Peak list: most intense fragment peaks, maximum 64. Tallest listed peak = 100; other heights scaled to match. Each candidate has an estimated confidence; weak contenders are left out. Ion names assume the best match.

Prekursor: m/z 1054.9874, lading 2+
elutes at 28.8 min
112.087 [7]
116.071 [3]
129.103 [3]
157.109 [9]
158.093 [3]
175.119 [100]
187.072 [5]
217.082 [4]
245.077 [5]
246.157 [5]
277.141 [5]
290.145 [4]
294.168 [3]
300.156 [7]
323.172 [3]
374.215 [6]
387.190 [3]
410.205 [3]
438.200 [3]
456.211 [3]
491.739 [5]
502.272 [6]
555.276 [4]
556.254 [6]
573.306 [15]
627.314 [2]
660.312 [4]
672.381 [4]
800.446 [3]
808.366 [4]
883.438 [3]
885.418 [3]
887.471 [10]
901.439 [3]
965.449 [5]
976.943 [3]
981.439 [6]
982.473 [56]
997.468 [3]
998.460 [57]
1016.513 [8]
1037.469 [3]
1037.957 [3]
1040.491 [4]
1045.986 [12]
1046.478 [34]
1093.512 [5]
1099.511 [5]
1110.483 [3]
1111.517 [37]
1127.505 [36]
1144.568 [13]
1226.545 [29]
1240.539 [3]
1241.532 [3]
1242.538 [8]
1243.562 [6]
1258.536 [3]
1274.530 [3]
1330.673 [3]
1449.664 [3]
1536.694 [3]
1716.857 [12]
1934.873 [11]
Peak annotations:
175.119  y1
998.460  b7
982.473  y8
1111.517  y9
1127.505  b8
1046.478  precursor-NH3++
1226.545  y10
1045.986  precursor-H2O++
1934.873  b15
157.109  y1-H2O
112.087  immonium R-NH3
556.254  y9++
981.439  b7-NH3
965.449  y8-NH3
491.739  y8++
1099.511  a8
245.077  int. DE
277.141  b2-NH3
1093.512  y9-H2O
808.366  b13-H2O++
555.276  y4-H2O
217.082  int. DE-CO
290.145  y2
660.312  y5
1110.483  b8-NH3
410.205  int. PPQS
885.418  y7
976.943  y15++
158.093  y1-NH3
294.168  b2
883.438  b6
1449.664  b11
323.172  int. PPQ
1536.694  b12
627.314  b4
Likeliest peptide: RHFWQQDEPPQSPWDR
Est. probability: 0.99
Other contenders: none in contention
Formula: C95H129N29O27 | Precursor error: -0.5 ppm | Share of listed intensity explained: 76% | Bond coverage: 11 of 15 | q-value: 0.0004 | From protein: Apolipoprotein A-I (APOA1, P02647) | Location: 19-34 | Neutral mass: 2107.960 Da | Residues the ladder does not order: F3-W4, P10-Q11, P13-W14

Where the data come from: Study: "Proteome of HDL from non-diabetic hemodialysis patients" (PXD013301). organism=Homo sapiens. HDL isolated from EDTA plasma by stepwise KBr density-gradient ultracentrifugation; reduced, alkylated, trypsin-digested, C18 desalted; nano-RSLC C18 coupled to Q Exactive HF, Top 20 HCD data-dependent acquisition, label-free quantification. Sample details: material: HDL from plasma; clinical group: hemodialysis, non-diabetic. For digestion, trypsin was used.